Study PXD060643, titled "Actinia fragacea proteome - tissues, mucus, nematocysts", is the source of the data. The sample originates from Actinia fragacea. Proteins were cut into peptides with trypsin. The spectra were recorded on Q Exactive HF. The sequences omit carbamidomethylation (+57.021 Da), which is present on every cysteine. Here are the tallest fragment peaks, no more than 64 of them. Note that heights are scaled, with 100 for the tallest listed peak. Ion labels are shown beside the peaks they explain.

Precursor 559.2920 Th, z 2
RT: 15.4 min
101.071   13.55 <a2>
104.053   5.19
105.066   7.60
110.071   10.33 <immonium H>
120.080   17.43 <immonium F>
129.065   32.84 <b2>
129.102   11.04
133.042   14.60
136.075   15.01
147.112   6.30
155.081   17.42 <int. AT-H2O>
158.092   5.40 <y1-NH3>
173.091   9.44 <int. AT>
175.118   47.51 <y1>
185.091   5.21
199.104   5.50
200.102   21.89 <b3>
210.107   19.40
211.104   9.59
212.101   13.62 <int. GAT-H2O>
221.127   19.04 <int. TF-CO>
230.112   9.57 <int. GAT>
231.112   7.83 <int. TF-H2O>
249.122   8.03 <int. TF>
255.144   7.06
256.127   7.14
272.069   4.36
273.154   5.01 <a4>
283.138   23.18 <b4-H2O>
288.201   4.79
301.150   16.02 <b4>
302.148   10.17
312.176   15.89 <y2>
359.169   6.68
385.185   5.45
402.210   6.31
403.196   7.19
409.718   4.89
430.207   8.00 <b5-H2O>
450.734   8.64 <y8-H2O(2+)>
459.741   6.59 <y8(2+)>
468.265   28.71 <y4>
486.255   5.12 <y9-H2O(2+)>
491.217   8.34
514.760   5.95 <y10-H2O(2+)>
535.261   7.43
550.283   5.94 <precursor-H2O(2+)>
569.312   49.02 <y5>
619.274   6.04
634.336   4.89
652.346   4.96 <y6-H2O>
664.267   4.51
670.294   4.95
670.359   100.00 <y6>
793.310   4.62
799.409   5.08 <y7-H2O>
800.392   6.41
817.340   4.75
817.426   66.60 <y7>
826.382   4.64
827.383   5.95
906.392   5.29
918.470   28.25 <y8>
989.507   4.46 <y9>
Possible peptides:
- AGATFTTGVHR (99%)
PTMs: none | Molecular formula: C48H76N16O15 | Theoretical neutral mass: 1116.5676 Da | Precursor error: +1.6 ppm | Intensity explained: 73% | Bond coverage: 8 of 10 | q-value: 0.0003 | Neutral mass: 1116.569 Da | Stretches of unproven order: A1-G2, G8-V9